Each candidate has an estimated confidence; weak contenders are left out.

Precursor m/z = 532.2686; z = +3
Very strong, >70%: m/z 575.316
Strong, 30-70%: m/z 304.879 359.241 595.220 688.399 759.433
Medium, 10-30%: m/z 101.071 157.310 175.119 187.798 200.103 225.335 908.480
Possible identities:
- AQM[+15.9949]TM[+15.9949]IQAITDALR [0.99]
Chemical formula: C65H115N19O23S2
Calculated monoisotopic mass: 1593.7855 Da
From protein: Pyruvate dehydrogenase E1 component subunit beta (pdhB, P21882)
Organism: Bacillus subtilis
Order taken from the database: A1-Q2, M3-M5, I6-Q7, T10-D11, A12-L13
Fragment matches:
- 101.071: imm. Q
- 175.119: y1+
- 200.103: b2+
- 359.241: y3+
- 575.316: y5+
- 595.220: b5+
- 688.399: y6+
- 759.433: y7+

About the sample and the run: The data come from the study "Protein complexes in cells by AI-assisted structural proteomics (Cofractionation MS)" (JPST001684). Sample from Bacillus subtilis subsp. subtilis str. 168. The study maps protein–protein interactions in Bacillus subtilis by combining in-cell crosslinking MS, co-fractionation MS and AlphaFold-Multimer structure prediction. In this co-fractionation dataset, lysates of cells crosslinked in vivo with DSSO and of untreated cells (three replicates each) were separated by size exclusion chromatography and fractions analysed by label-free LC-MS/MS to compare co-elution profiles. Sample details: strain: 168. Digestion was done with trypsin. The measurements were made on Q Exactive.